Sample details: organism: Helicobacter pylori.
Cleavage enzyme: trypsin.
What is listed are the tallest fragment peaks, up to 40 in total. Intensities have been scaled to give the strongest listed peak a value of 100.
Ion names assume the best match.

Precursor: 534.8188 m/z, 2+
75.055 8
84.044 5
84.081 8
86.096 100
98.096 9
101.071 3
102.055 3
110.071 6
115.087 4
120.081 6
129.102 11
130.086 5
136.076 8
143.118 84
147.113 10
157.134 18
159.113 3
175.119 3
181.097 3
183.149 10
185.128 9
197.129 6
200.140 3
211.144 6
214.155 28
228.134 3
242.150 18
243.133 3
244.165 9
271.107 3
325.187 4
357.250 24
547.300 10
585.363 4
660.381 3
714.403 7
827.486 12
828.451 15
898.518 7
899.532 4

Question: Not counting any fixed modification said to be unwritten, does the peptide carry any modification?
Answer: Yes, specifically carbamidomethylation on the N-terminus.

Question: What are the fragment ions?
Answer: y1 +K = 147.113, y3 +PL = 357.250, y5 +VE = 585.363, y6 +E = 714.403, y7 +I = 827.486, y8 +A = 898.518, b2 +(+57.02)-IA = 242.150, y1-H2O = 129.102, y1-NH3 = 130.086, a1 = 143.118, a2 = 214.155, AI-CO internal = 157.134, PL-CO internal = 183.149, AI internal = 185.128, PL internal = 211.144, IE internal = 243.133, Imm-E-H2O = 84.044, Imm-K-NH3 = 84.081, Imm-L/I = 86.096, Imm-E = 102.055

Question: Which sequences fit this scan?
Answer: (+57.02)-IAIEVEPLK (0.85)

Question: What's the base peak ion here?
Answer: Peak m/z 86.096 -> Imm-L/I: the immonium ion of leucine or isoleucine.

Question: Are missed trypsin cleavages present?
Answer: There are none.

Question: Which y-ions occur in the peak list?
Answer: y1, y3, y5, y6, y7 and y8.